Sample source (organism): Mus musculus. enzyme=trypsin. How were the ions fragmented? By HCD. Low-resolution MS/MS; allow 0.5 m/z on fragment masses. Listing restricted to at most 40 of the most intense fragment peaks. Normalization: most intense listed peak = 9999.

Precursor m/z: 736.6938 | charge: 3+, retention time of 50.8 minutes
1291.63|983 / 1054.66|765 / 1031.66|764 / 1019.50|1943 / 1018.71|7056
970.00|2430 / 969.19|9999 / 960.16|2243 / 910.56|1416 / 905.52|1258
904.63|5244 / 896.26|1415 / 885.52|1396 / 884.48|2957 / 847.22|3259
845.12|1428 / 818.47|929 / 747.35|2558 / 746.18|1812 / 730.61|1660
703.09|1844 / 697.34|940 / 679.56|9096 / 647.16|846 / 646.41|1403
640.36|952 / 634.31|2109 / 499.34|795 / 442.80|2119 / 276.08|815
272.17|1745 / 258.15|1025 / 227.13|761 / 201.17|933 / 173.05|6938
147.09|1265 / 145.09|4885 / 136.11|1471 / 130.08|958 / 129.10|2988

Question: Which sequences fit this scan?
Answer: TAVEDSDKAYMLHINMLEK
Assignment confidence: very strong, 99%

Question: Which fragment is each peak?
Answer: 147.09 y1 | 276.08 y2 | 634.31 y5 | 747.35 y6 | 884.48 y7 | 442.80 y7^2 | 499.34 y8^2 | 1291.63 y10 | 746.18 y12^2 | 847.22 y14^2 | 904.63 y15^2 | 969.19 y16^2 | 1018.71 y17^2 | 679.56 y17^3 | 703.09 y18^3 | 173.05 b2 | 272.17 b3 | 201.17 b4^2 | 845.12 b15^2 | 910.56 b16^2 | 1031.66 b18^2 | 129.10 y1-18 | 258.15 y2-18 | 960.16 y16-18^2 | 145.09 a2 | 818.47 a8 | 646.41 y10^2 or y16^3 | 136.11 Y immonium | 885.52 y7+i

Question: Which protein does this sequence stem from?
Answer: Proline-serine-threonine phosphatase-interacting protein 2 (Pstpip2, Q99M15), residues 182 to 200.

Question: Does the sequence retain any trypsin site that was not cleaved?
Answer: The peptide has 1, after K8.

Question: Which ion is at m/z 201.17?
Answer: That's b4^2 at m/z 201.17, in other words the first 4 residues (TAVE), charge 2+.

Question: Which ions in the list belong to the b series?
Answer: b2, b3, b4, b15, b16 and b18.